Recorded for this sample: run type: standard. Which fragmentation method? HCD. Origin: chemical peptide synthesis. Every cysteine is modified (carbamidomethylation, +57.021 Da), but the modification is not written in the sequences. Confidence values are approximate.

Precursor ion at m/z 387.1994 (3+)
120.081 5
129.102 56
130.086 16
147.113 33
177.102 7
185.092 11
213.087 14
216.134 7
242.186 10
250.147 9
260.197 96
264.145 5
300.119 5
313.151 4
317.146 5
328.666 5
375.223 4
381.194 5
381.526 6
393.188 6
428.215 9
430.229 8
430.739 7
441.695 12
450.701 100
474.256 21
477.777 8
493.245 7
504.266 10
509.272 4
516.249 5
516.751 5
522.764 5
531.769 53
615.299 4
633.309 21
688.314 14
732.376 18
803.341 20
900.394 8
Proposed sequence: PDSKVEEDLK
Confidence: very strong
Modifications: none
Mass error: -0.4 ppm
Neutral mass: 1158.576 Da
Peak assignments: 450.701 [b8++], 260.197 [y2], 129.102 [y1-H2O], 531.769 [y9++], 147.113 [y1], 633.309 [y5], 474.256 [y8++], 732.376 [y6], 130.086 [y1-NH3], 213.087 [b2], 441.695 [b8-H2O++], 185.092 [a2], 242.186 [y2-H2O], 504.266 [y4], 428.215 [b4], 900.394 [b8], 430.229 [internal-DSKV], 216.134 [internal-SK], 430.739 [y7++], 393.188 [b7++], 381.526 [prec-NH3+++], 328.666 [b6++], 522.764 [y9-H2O++], 381.194 [prec-H2O+++], 300.119 [b3], 264.145 [b5++], 615.299 [y5-H2O], 375.223 [y3], 509.272 [b5-H2O]